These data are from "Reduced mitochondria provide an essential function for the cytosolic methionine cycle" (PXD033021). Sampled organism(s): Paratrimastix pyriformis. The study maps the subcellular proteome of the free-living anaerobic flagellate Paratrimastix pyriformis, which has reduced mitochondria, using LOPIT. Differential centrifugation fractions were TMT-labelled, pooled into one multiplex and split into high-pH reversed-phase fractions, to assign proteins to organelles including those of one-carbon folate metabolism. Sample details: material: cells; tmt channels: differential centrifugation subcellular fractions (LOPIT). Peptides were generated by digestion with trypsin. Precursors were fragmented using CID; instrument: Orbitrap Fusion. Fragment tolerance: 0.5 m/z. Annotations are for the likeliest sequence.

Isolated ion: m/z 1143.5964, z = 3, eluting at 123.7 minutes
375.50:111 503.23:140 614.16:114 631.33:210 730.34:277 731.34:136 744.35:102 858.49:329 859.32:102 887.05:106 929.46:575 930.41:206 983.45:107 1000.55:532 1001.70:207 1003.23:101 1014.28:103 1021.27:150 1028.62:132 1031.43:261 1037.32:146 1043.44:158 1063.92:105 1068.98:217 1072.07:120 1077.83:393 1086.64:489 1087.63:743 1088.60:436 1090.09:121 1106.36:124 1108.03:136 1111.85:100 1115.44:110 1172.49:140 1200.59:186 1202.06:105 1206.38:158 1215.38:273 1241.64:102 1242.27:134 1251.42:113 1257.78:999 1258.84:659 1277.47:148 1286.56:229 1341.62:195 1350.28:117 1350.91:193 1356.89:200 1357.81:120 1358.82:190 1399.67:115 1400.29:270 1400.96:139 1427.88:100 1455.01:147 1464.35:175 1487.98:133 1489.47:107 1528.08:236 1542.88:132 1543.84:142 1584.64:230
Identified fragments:
503.23,y4
631.33,y5
730.34,y6
731.34,y6 isotope
744.35,b11²⁺
858.49,y7
859.32,y7 isotope
929.46,y8
930.41,y8 isotope
983.45,y9-NH3
1000.55,y9
1031.43,b7
1037.32,b17²⁺
1077.83,b18-H2O²⁺
1086.64,b18²⁺
1087.63,y10
1088.60,y10 isotope
1115.44,b19²⁺
1200.59,y11
1215.38,b21²⁺
1241.64,b22-H2O²⁺
1257.78,y12
1258.84,y12 isotope
1286.56,b23²⁺
1350.28,b24²⁺
1356.89,y13
1357.81,y13 isotope
1358.82,b10
1399.67,b25²⁺
1427.88,y14
1528.08,b27²⁺
1542.88,y15
1543.84,y15 isotope
1584.64,b28²⁺
Peptide: SENVK[TMT6plex]DEITIEGNDIDAVGLSAAQVQQISR (99%)
Explained intensity: 69% | Cleavages seen: 17 of 29 | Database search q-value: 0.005 | Protein: 60S ribosomal protein L9 (PAPYR_7380, A0ABQ8UD58) | Location: 134-163 | Taxon: Paratrimastix pyriformis | Neutral mass: 3427.767 Da